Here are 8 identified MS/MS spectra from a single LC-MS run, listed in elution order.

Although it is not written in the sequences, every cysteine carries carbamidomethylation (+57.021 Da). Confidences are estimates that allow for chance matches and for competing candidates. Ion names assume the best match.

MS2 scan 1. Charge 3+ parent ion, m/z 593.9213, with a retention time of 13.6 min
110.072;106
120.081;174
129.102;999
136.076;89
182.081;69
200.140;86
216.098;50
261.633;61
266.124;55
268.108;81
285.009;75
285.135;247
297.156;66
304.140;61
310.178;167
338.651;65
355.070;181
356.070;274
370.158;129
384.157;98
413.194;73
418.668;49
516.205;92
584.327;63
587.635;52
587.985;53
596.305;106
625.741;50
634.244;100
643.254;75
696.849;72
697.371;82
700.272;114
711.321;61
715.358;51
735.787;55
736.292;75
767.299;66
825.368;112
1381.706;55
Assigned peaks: y1 182.08, y2 310.18, y5 596.31, y6 711.32, y7 825.37, b2 285.14, b3 413.19, b5++ 304.14, b6 767.30, b6++ 384.16, b11++ 643.25, b12++ 700.27, b13++ 735.79, b7-H2O++ 418.67, b11-H2O++ 634.24, Imm-H 110.07, Imm-F 120.08, Imm-Y 136.08, b13++ M+1 736.29
Potential peptides:
#1 FHQHGCSTNDTNAKY	0.99
Mods: only the fixed ones; Cleavages seen: 11 of 14; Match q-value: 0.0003; Residues whose order the peaks leave open: F1-H2, H4-G5, S7-T8

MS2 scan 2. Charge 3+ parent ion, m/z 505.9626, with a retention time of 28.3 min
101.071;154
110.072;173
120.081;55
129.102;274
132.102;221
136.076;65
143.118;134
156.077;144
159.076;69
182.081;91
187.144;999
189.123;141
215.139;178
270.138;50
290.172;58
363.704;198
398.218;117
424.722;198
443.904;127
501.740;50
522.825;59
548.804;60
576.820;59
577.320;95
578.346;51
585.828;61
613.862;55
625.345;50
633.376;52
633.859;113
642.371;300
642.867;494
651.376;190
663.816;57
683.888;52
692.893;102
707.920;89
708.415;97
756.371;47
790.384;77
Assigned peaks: y1 132.10, y2 189.12, y3 290.17, y9++ 522.83, y11++ 651.38, y12++ 707.92, b2 215.14, b10++ 613.86, b12++ 692.89, y10-H2O++ 578.35, y11-NH3++ 642.87, b12-H2O++ 683.89, a2 187.14, internal-TG 159.08, Imm-Q 101.07, y12++ M+1 708.42
Potential peptides:
#1 TLQEKKEKIQTGL	0.99
Mods: none; Cleavages seen: 6 of 12; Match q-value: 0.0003; Residues whose order the peaks leave open: Q3-E4, K5-Q10

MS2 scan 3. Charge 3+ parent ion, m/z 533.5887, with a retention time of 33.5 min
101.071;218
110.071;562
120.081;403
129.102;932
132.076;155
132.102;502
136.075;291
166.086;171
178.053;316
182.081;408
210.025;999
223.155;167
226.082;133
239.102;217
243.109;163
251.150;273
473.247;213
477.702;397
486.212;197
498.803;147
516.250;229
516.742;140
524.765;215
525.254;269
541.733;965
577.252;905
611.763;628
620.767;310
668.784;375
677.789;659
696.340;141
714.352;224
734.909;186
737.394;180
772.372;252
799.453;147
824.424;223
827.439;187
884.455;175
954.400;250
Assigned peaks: y1 132.10, b9 954.40, b9++ 477.70, b10++ 541.73, b11++ 577.25, b12++ 620.77, b13++ 677.79, b12-H2O++ 611.76, b13-H2O++ 668.78, Imm-Q 101.07, Imm-H 110.07
Potential peptides:
#1 SSQHRGDADQASNIL	0.90
Mods: none; Cleavages seen: 6 of 14; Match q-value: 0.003; Residues whose order the peaks leave open: S1-D9

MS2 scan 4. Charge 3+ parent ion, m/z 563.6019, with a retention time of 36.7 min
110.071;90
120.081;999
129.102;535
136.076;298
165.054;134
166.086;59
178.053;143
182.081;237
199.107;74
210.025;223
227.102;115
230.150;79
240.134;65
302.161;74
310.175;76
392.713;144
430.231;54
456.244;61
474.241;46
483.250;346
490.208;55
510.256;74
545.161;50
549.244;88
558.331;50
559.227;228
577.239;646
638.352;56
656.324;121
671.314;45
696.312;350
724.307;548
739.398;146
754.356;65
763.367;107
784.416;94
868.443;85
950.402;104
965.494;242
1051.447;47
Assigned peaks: y1 182.08, y2 310.18, y4 510.26, y5 638.35, y6 739.40, y7 868.44, y8 965.49, y8++ 483.25, b4 490.21, b5 577.24, b6 724.31, b8 950.40, b9 1051.45, y8-H2O++ 474.24, b5-H2O 559.23, a5 549.24, a6 696.31, internal-PE-CO 199.11, internal-PE 227.10, internal-TK 230.15, internal-ETKA 430.23, internal-PETK 456.24, internal-PETKAE 656.32, Imm-F 120.08, Imm-Y 136.08
Potential peptides:
#1 RDMSSFPETKAEKY	0.99
Mods: none; Cleavages seen: 9 of 13; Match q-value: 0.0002; Residues whose order the peaks leave open: R1-S4, A11-E12

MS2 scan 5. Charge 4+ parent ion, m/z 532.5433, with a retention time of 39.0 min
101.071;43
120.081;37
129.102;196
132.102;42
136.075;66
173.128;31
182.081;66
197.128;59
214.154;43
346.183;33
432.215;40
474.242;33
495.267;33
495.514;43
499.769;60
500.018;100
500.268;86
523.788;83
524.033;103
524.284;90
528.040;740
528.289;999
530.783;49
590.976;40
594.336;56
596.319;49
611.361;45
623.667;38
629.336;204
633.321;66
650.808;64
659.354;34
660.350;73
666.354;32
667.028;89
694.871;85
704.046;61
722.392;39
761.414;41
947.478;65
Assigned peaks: y1 132.10, y5 633.32, y6 761.41, y8 947.48, y8++ 474.24, y9++ 530.78, y11++ 659.35, y12++ 694.87, y16+++ 596.32, y17+++ 629.34, y18+++ 667.03, b6 611.36, b6-NH3 594.34, b7-NH3 722.39, a1 101.07, a2 214.15, p-H2O++++ 528.04, p-NH3++++ 528.29
Potential peptides:
#1 QLVRGGQAEKLGEKERSEL	0.99
Mods: none; Cleavages seen: 11 of 18; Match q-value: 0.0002; Residues whose order the peaks leave open: R4-G6, E9-K10, G12-E13, E15-E18

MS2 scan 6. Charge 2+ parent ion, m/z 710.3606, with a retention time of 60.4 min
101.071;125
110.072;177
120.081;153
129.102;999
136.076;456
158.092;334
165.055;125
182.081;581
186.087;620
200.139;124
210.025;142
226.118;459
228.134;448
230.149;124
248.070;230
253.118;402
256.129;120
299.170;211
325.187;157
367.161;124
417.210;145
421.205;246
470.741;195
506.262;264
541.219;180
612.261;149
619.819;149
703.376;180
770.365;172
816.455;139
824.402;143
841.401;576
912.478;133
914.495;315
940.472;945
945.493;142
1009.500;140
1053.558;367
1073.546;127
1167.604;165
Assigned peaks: y1 182.08, y2 253.12, y3 367.16, b2 230.15, b7 770.37, b8 841.40, b8++ 421.21, b9 940.47, b9++ 470.74, b10 1053.56, b11 1167.60, b12++ 619.82, a9 912.48, internal-NA-CO 158.09, internal-NA 186.09, internal-IN-CO 200.14, internal-IN 228.13, internal-QAV 299.17, internal-PEDAQA 612.26, Imm-Q 101.07, Imm-Y 136.08
Potential peptides:
#1 KTPEDAQAVINAY	0.99
Mods: none; Cleavages seen: 7 of 12; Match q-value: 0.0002; Residues whose order the peaks leave open: K1-T2, P3-Q7

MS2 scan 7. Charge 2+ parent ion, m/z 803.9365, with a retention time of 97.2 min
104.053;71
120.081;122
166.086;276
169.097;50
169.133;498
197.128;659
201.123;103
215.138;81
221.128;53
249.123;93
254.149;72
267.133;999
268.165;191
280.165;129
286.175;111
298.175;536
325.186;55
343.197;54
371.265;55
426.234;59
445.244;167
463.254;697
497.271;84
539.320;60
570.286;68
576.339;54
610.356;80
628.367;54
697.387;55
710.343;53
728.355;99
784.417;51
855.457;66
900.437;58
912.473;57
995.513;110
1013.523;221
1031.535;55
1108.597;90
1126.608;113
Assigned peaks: y1 166.09, y2 267.13, y4 463.25, y5 576.34, b2 215.14, b3 286.18, b7 628.37, b12 1031.54, y2-H2O 249.12, y4-H2O 445.24, b2-H2O 197.13, b3-H2O 268.17, b6-H2O 539.32, b7-H2O 610.36, b8-H2O 697.39, b9-H2O 784.42, b10-H2O 855.46, b11-H2O 912.47, b12-H2O 1013.52, b13-H2O 1126.61, internal-VT 201.12, internal-PVT-H2O 280.17, internal-PVT 298.18, internal-TALG 343.20, Imm-F 120.08
Potential peptides:
#1 ITALGTASSAGTLPVTF	0.90
Mods: none; Cleavages seen: 7 of 16; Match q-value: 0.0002; Residues whose order the peaks leave open: I1-T2, L4-A7, S8-T12, P14-V15

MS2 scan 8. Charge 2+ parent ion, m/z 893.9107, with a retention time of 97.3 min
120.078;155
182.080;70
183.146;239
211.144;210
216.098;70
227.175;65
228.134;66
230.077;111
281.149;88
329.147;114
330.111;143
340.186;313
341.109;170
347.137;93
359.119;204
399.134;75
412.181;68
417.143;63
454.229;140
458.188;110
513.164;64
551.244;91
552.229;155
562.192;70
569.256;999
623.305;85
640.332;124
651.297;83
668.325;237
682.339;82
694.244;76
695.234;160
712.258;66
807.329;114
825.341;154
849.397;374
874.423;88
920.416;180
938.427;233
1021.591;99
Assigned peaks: y1 182.08, y2 281.15, y7 849.40, b3 347.14, b6 712.26, b7 825.34, b8 938.43, b3-NH3 330.11, b4-NH3 417.14, b6-H2O 694.24, b6-NH3 695.23, b7-H2O 807.33, b8-CH4SO 874.42, b8-H2O 920.42, internal-NDV 329.15, internal-PIE 340.19, internal-END-H2O 341.11, internal-END 359.12, internal-PIEN 454.23, internal-ENDV 458.19, internal-M[Oxidation]SYD 513.16, internal-PIEND 569.26, internal-PIENDV 668.33
Potential peptides:
#1 QAM[Oxidation]SYDLLPIENDVY	0.90
Mods: oxidation on M3; Cleavages seen: 6 of 14; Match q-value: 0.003; Residues whose order the peaks leave open: Q1-M3, S4-D6, P9-D13

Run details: Biological source: Homo sapiens. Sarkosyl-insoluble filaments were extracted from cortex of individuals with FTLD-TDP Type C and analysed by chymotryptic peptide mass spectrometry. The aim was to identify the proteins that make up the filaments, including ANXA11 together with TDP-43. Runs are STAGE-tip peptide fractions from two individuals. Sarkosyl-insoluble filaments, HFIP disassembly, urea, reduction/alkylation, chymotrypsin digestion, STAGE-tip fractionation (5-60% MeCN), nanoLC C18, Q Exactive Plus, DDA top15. Experimental condition: material: prefrontal cortex, sarkosyl-insoluble filament extract; clinical group: FTLD-TDP type C; extract: sarkosyl-insoluble, chymotrypsin digest; fraction: 2. The protease used was chymotrypsin. Instrument used: Q Exactive Plus. Fragmentation used: HCD.